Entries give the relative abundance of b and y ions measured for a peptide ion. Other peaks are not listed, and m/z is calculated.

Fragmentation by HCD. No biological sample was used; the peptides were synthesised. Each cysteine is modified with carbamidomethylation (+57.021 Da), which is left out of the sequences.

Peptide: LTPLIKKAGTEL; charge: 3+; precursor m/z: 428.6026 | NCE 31
(132.102 49) [y1]
(215.139 27) [b2]
(312.192 6) [b3]
(425.276 3) [b4]
(430.266 5) [y8 2+]
(486.808 11) [y9 2+]
(490.251 3) [y5]
(512.332 3) [b10 2+]
(535.334 100) [y10 2+]
(576.853 7) [b11 2+]
(585.858 35) [y11 2+]
(618.346 15) [y6]
(746.441 24) [y7]
(859.525 29) [y8]
(972.609 8) [y9]

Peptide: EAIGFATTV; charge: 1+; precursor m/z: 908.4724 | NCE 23
(201.087 5) [b2]
(219.134 5) [y2]
(314.171 5) [b3]
(320.182 9) [y3]
(371.193 10) [b4]
(391.219 9) [y4]
(518.261 56) [b5]
(538.287 19) [y5]
(589.298 100) [b6]
(595.309 43) [y6]
(690.346 84) [b7]
(708.393 54) [y7]
(779.430 2) [y8]
(791.393 49) [b8]

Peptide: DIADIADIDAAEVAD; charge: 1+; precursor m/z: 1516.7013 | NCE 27
(229.118 5) [b2]
(300.155 12) [b3]
(415.182 39) [b4]
(528.266 44) [b5]
(599.304 51) [b6]
(714.330 100) [b7]
(803.378 5) [y8]
(827.415 85) [b8]
(942.441 36) [b9]
(1013.479 75) [b10]
(1084.516 74) [b11]
(1213.558 54) [b12]
(1312.627 31) [b13]
(1383.664 7) [b14]

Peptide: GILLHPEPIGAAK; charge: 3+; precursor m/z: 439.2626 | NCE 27
(147.113 6) [y1]
(171.113 19) [b2]
(218.150 4) [y2]
(278.676 2) [y6 2+]
(284.197 3) [b3]
(289.187 2) [y3]
(346.208 12) [y4]
(391.724 9) [y8 2+]
(459.293 1) [y5]
(460.253 66) [y9 2+]
(516.795 10) [y10 2+]
(556.345 24) [y6]
(573.338 68) [y11 2+]
(685.388 3) [y7]
(782.441 100) [y8]
(857.488 2) [b8]
(919.500 4) [y9]

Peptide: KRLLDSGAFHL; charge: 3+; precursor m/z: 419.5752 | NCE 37
(132.102 21) [y1]
(199.647 5) [b3 2+]
(269.161 100) [y2]
(285.203 15) [b2]
(313.703 5) [b5 2+]
(398.287 8) [b3]
(416.229 20) [y3]
(487.266 10) [y4]
(511.371 20) [b4]
(544.288 21) [y5]
(626.398 27) [b5]
(631.320 9) [y6]
(770.452 12) [b7]
(841.489 23) [b8]

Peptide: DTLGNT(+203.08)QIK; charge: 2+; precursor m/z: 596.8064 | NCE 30
(147.113 28) [y1]
(217.082 96) [b2]
(260.197 16) [y2]
(330.166 7) [b3]
(387.187 7) [b4]
(388.255 43) [y3]
(501.230 13) [b5]
(806.425 7) [y5]
(863.447 100) [y6]
(976.531 43) [y7]

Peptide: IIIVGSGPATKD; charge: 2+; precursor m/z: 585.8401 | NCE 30
(227.175 100) [b2]
(262.140 6) [y2]
(340.259 35) [b3]
(363.187 5) [y3]
(416.214 2) [y9 2+]
(439.328 4) [b4]
(472.756 5) [y10 2+]
(531.277 6) [y5]
(588.299 9) [y6]
(675.331 9) [y7]
(732.352 58) [y8]
(831.421 43) [y9]
(944.505 51) [y10]
(1057.589 4) [y11]

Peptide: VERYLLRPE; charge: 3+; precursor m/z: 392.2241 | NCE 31
(148.060 4) [y1]
(245.113 10) [y2]
(385.219 4) [b3]
(401.214 8) [y3]
(465.780 2) [b7 2+]
(473.777 26) [y7 2+]
(514.298 18) [y4]
(538.298 100) [y8 2+]
(548.283 4) [b4]
(627.382 4) [y5]
(661.367 3) [b5]
(790.446 4) [y6]